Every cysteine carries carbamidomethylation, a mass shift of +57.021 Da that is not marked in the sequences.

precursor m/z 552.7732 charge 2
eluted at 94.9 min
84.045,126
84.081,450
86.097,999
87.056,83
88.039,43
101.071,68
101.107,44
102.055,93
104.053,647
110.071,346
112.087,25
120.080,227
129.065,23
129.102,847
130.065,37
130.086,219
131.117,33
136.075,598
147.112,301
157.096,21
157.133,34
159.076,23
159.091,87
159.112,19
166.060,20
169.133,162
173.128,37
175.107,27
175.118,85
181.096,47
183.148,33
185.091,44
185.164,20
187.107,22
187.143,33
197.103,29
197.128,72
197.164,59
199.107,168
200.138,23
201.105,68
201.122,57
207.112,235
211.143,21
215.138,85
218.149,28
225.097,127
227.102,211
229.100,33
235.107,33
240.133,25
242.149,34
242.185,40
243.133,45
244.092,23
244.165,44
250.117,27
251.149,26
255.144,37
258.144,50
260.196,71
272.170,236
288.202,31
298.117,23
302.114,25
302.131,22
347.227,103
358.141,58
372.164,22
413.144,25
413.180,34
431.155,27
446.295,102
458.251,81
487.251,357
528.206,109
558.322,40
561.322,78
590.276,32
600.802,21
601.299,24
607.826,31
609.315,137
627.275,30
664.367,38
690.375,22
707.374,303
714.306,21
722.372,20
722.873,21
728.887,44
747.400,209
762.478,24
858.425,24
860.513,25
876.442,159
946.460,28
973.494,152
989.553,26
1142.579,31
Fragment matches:
immonium E-H2O 84.045
immonium K-NH3 84.081
immonium L/I 86.097
immonium D 88.039
immonium K 101.107
immonium E 102.055
immonium M 104.053
y1-H2O 129.102
y1-NH3 130.086
y1 147.112
immonium W 159.091
a2 201.105
y4-NH3^2 215.138
b2 229.100
y2-H2O 242.185
y2 260.196
int. DVS 302.131
y3 347.227
b3 358.141
int. EWD-H2O 413.144
int. PEW 413.180
int. EWD 431.155
y4 446.295
y8^2 487.251
int. PEWD 528.206
y5 561.322
int. PEWDV 627.275
int. PEWDVS 714.306
y6 747.400
y7-H2O 858.425
y7 876.442
y8 973.494
Top candidate: MPEWDVSLK, probability 99%
Modified residues: none | Formula: C50H77N11O15S | Calculated monoisotopic mass: 1103.5321 Da | Precursor mass error: -0.3 ppm | Matched intensity: 55% | Cleavages seen: 8 of 8 | Protein's organism: Sparus aurata | Measured neutral mass: 1103.532 Da | Residues whose order the peaks leave open: none

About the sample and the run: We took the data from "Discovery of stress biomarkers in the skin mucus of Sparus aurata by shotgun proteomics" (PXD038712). Sample organism: Sparus aurata. The sample: material: skin mucus; treatment: hypoxia. The proteins were cleaved with trypsin. Mass spectrometer: Q Exactive.